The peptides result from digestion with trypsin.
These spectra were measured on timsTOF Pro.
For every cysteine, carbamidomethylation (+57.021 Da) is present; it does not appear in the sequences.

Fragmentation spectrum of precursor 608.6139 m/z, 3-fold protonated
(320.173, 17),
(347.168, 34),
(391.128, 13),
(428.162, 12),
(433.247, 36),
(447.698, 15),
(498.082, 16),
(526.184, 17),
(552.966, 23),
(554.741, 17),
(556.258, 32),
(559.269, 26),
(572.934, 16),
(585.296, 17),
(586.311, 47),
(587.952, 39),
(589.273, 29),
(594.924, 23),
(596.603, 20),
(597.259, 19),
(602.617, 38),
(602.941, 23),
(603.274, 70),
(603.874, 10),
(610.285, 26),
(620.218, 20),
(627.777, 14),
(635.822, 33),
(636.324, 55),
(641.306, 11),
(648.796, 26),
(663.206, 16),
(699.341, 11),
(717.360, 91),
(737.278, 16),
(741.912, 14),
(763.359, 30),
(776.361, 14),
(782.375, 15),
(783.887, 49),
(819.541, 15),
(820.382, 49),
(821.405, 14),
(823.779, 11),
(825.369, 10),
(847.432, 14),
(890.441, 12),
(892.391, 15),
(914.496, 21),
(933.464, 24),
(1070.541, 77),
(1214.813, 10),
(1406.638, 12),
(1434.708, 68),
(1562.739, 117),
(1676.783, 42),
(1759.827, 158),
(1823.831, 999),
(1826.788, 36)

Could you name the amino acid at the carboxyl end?
Arginine (R)

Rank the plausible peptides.
M[Oxidation]NEYTVHLGSDTLGDR [0.99]

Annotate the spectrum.
| m/z | ion |
|---|---|
| 347.168 | y3 |
| 391.128 | b3 |
| 585.296 | y11++ |
| 602.617 | p-H2O+++ |
| 602.941 | p-NH3+++ |
| 635.822 | y12++ |
| 717.360 | y13++ |
| 737.278 | b6-NH3 |
| 763.359 | y7 |
| 820.382 | y8 |
| 825.369 | b15++ |
| 933.464 | y9 |
| 1070.541 | y10 |
| 1562.739 | y14 |
| 1676.783 | y15 |
| 1823.831 | p |

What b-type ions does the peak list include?
b3 and b15.

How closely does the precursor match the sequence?
The m/z should be 608.6125 in theory, so the error is +2.4 ppm.